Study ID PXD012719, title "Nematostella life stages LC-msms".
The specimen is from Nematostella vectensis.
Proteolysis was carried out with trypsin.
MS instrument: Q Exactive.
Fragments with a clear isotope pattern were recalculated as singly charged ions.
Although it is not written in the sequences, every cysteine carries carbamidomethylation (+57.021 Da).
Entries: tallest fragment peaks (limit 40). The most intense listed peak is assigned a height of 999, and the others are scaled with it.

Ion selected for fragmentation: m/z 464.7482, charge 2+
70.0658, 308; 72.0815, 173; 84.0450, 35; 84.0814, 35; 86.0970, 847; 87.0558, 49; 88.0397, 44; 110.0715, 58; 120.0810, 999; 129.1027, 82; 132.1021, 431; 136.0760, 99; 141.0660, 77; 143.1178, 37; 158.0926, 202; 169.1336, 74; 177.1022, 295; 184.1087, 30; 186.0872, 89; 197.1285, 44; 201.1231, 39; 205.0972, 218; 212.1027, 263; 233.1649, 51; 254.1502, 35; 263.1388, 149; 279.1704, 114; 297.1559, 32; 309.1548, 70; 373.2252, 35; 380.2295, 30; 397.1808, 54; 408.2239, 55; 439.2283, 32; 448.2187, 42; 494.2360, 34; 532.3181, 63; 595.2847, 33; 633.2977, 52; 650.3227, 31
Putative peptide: NAPNPVGFL, almost certain
PTMs: none
Calculated mass: 927.4814 Da
Precursor mass error: +0.5 ppm
Matched peaks:
- immonium P, 70.0658
- immonium V, 72.0815
- immonium L/I, 86.0970
- a1, 87.0558
- immonium F, 120.0810
- y1, 132.1021
- a2, 158.0926
- int. PV-CO, 169.1336
- int. GF-CO, 177.1022
- int. PN-CO, 184.1087
- b2, 186.0872
- int. PV, 197.1285
- int. GF, 205.0972
- int. PN, 212.1027
- int. PVG, 254.1502
- y2, 279.1704
- int. PNP, 309.1548
- b4, 397.1808
- int. PNPV, 408.2239
- b5, 494.2360
- y5, 532.3181
- b7-NH3, 633.2977
- b7, 650.3227